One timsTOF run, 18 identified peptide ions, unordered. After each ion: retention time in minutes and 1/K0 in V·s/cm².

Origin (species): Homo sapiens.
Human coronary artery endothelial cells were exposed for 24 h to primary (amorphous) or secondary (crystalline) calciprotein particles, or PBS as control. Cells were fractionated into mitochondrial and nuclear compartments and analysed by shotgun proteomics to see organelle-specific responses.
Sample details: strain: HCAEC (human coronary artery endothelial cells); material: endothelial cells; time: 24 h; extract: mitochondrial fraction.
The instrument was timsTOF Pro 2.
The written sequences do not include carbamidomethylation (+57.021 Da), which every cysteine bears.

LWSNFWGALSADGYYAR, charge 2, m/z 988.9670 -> 1/K0 1.156, RT 49.8 min
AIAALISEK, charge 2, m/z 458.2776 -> 1/K0 0.804, RT 21.3 min
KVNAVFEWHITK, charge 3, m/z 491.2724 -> 1/K0 0.804, RT 24.5 min
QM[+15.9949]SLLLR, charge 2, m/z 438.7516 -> 1/K0 0.823, RT 17.9 min
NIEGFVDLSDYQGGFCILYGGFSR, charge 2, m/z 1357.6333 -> 1/K0 1.384, RT 52.2 min
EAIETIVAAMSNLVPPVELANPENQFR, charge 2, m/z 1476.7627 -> 1/K0 1.416, RT 54.1 min
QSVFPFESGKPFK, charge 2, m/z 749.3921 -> 1/K0 1.027, RT 30.8 min
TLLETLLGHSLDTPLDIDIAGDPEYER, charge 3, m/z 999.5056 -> 1/K0 1.071, RT 52.3 min
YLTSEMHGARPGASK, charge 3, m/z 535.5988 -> 1/K0 0.808, RT 9.2 min
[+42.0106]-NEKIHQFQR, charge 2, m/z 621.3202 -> 1/K0 0.938, RT 14.5 min
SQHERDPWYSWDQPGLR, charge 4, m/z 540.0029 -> 1/K0 0.795, RT 27.9 min
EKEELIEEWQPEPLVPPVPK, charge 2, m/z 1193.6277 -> 1/K0 1.250, RT 43.7 min
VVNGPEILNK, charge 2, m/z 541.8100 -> 1/K0 0.858, RT 18.3 min
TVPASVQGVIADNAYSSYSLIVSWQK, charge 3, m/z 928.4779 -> 1/K0 1.128, RT 50.7 min
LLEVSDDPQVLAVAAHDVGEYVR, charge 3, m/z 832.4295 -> 1/K0 1.095, RT 47.9 min
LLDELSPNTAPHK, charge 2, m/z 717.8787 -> 1/K0 0.997, RT 19.7 min
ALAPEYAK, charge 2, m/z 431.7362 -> 1/K0 0.807, RT 11.2 min
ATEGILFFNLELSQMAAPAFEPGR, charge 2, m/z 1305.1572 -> 1/K0 1.346, RT 53.1 min